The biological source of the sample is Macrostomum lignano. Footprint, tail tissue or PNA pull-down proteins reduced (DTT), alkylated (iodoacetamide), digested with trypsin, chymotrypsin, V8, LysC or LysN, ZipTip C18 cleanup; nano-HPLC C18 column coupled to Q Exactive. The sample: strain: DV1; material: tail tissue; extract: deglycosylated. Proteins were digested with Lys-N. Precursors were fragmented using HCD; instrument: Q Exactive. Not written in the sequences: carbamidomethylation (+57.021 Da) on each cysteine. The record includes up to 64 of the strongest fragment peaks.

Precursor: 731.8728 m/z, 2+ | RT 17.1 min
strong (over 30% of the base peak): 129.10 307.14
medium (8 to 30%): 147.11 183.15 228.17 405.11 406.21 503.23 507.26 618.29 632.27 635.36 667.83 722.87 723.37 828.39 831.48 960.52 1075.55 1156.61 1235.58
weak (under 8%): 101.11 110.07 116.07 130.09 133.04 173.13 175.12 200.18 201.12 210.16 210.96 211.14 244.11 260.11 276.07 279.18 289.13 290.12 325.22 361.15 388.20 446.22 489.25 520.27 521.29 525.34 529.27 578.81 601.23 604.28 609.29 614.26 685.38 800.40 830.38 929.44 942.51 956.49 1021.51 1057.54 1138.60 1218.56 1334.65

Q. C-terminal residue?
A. Lysine (K).

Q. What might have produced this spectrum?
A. KVCDEPVKTVCK (prob. 99%)

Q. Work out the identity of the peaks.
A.
* 129.10 = y1-H2O
* 307.14 = y2
* 831.48 = y7
* 1235.58 = y10
* 618.29 = y10 2+
* 507.26 = y4
* 503.23 = b4
* 667.83 = y11 2+
* 723.37 = parent-NH3 2+
* 635.36 = y5
* 632.27 = b5
* 406.21 = y3
* 147.11 = y1
* 828.39 = b7
* 228.17 = b2
* 722.87 = parent-H2O 2+
* 405.11 = int CDE
* 960.52 = y8
* 1156.61 = b10
* 1075.55 = y9
* 1334.65 = y11
* 289.13 = y2-H2O
* 325.22 = int PVK
* 133.04 = imm(C(cam))
* 101.11 = a1
* 956.49 = b8
* 260.11 = int VC
* 276.07 = int CD
* 388.20 = b3
* 130.09 = y1-NH3
* 290.12 = y2-NH3
* 942.51 = y8-H2O
* 604.28 = a5
* 525.34 = int PVKTV
* 1057.54 = b9
* 210.16 = b2-H2O
* 520.27 = b9-H2O 2+
* 685.38 = int PVKTVC
* 489.25 = y4-H2O
* 200.18 = a2
* 614.26 = b5-H2O
* 609.29 = y10-H2O 2+
* 800.40 = a7
* 1218.56 = y10-NH3
* 211.14 = b2-NH3
* 361.15 = int TVC
* 173.13 = int TV-CO
* 1138.60 = b10-H2O
* 529.27 = b9 2+
* 578.81 = b10 2+
* 201.12 = int TV

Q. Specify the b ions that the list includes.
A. b2, b3, b4, b5, b7, b8, b9 and b10.

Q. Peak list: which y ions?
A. y1, y2, y3, y4, y5, y7, y8, y9, y10 and y11.